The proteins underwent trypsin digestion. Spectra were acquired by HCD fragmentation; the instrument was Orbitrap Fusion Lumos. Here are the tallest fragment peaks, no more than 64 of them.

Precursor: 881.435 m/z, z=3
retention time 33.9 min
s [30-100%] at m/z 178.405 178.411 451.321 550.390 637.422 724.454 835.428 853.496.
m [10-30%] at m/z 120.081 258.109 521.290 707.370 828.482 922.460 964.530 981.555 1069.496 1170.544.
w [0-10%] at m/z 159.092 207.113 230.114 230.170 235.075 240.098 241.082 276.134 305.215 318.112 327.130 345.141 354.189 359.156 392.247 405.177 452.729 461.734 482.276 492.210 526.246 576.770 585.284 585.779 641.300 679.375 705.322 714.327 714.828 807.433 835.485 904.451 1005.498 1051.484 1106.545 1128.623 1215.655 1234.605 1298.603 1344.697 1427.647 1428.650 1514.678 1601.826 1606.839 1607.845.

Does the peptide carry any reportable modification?
Yes. What should be reported: a TMTpro tag on the N-terminus, oxidation on M6 and a TMTpro tag on K17.

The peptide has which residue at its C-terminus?
Lysine (K)

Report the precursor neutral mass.
Take the m/z, subtract 1.00728, multiply what remains by 3, and you get 2641.283 Da.

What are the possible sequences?
(+304.21)-SEWQSM(+15.99)TQESFQESSVK(+304.21) (secure)

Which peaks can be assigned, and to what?
immonium F	120.08
immonium W	159.09
TQ internal	230.11
SM(+15.99) internal	235.08
QE-H2O internal	240.10
QE internal	258.11
FQ internal	276.13
tag ion	305.22
QES-H2O internal	327.13
QES internal	345.14
TQE internal	359.16
b1+	392.25
FQE internal	405.18
y1+	451.32
y6-H2O++	482.28
QESF internal	492.21
b2+	521.29
y2+	550.39
y3+	637.42
a3+	679.38
b3+	707.37
y4+	724.45
a4+	807.43
b4+	835.43
y5-H2O+	835.49
y5+	853.50
b5+	922.46
y6-NH3+	964.53
y6+	981.56
b6-CH4SO+	1005.50
b6-H2O+	1051.48
b6+	1069.50
b7-CH4SO+	1106.55
y7+	1128.62
b7+	1170.54
y8+	1215.66
b8-CH4SO+	1234.61
b8+	1298.60
y9+	1344.70
b9+	1427.65
b9+ isotope	1428.65
b10+	1514.68

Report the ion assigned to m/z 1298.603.
The signal at m/z 1298.603 is annotated b8+: the first 8 residues (SEWQSMTQ), charge 1+.

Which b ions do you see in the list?
b1, b2, b3, b4, b5, b6, b7, b8, b9 and b10.

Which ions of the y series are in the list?
y1, y2, y3, y4, y5, y6, y7, y8 and y9.